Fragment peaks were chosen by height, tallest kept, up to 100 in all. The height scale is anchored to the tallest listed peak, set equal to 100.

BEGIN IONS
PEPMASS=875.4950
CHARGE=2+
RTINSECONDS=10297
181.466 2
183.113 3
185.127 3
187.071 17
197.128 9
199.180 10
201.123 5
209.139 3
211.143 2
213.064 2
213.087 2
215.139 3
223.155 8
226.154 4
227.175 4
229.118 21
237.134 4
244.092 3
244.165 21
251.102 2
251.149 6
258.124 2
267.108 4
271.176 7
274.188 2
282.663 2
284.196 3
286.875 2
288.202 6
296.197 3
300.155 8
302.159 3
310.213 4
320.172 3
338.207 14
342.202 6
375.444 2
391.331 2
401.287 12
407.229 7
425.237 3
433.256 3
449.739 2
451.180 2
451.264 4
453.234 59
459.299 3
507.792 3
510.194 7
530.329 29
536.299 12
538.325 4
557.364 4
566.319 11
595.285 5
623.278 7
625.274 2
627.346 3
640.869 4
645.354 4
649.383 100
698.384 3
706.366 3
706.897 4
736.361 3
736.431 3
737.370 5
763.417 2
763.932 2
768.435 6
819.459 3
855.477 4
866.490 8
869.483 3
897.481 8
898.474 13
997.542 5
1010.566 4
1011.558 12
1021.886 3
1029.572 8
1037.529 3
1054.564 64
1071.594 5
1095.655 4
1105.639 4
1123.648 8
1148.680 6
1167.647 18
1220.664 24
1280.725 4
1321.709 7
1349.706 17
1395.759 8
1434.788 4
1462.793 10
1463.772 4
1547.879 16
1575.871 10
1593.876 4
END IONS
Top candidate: (-17.03)-QIIDLIGVNRDEILR
Confidence in the match: very high, 99%
Runners-up: none
Modified residues: cyclisation to pyroglutamate on the N-terminus
Calculated monoisotopic mass: 1748.9785 Da
Mass error: -1.7 ppm
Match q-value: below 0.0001
Protein match: Elongation factor 4 (lepA, Q8KCH0)
Taxon: Chlorobaculum tepidum
Ion assignments:
m/z 197.128: a2
m/z 199.180: II-CO internal
m/z 201.123: ID-CO internal
m/z 227.175: II internal
m/z 229.118: ID internal
m/z 271.176: y2-NH3
m/z 284.196: LIG internal
m/z 288.202: y2
m/z 310.213: a3
m/z 338.207: b3
m/z 342.202: IID internal
m/z 401.287: y3
m/z 425.237: a4
m/z 449.739: y7-NH3++
m/z 453.234: b4
m/z 507.792: y8++
m/z 530.329: y4
m/z 536.299: y9++
m/z 538.325: a5
m/z 566.319: b5
m/z 627.346: y5-H2O
m/z 640.869: y11-NH3++
m/z 645.354: y5
m/z 649.383: y11++
m/z 698.384: y12-NH3++
m/z 706.897: y12++
m/z 736.431: b7
m/z 866.490: precursor-H2O++
m/z 897.481: y7-H2O
m/z 898.474: y7-NH3
m/z 997.542: y8-NH3
m/z 1054.564: y9-NH3
m/z 1071.594: y9
m/z 1105.639: b10
m/z 1167.647: y10-NH3
m/z 1220.664: b11
m/z 1280.725: y11-NH3
m/z 1321.709: a12
m/z 1349.706: b12
m/z 1395.759: y12-NH3
m/z 1434.788: a13
m/z 1462.793: b13
m/z 1547.879: a14
m/z 1575.871: b14

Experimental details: Organism: Chlorobaculum tepidum TLS. Recorded for this sample: material: whole cell lysate; time: 40 hours post incubation. Digestion enzyme: trypsin. Fragmentation was carried out by HCD.